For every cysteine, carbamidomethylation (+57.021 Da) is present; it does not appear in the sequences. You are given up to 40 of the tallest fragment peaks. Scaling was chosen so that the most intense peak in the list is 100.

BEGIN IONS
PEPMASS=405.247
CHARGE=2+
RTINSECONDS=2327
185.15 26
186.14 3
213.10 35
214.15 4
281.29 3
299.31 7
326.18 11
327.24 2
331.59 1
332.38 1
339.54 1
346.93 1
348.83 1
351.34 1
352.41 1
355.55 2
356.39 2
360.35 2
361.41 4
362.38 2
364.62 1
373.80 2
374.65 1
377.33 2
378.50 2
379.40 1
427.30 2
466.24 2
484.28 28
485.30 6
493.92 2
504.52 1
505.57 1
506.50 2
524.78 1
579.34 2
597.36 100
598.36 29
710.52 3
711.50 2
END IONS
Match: VLLGAHSL (very strong, 99%)
Mods: none; Elemental formula: C37H64N10O10; Explained intensity: 83%; Bonds covered: 3 of 7; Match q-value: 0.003; Observed mass: 808.479 Da; Specificity: one end was not made by the enzyme
Peak identities:
185.15,a(2)
213.10,b(2)
299.31,y(6)(2+)
326.18,b(3)
466.24,y(5)-H2O
484.28,y(5)
485.30,y(5) M+1
579.34,y(6)-H2O
597.36,y(6)
598.36,y(6) M+1
710.52,y(7)
711.50,y(7) M+1

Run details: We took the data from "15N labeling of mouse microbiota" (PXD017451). Sample details: organism: Mus musculus gut microbiota; material: stool; treatment: 15N-labelled diet; mixture: labelled sample plus unlabelled day 0 reference. Enzymatic digestion was performed using trypsin. Which instrument and fragmentation? LTQ Orbitrap Elite and CID. Fragment masses are of low resolution, good to about 0.5 m/z.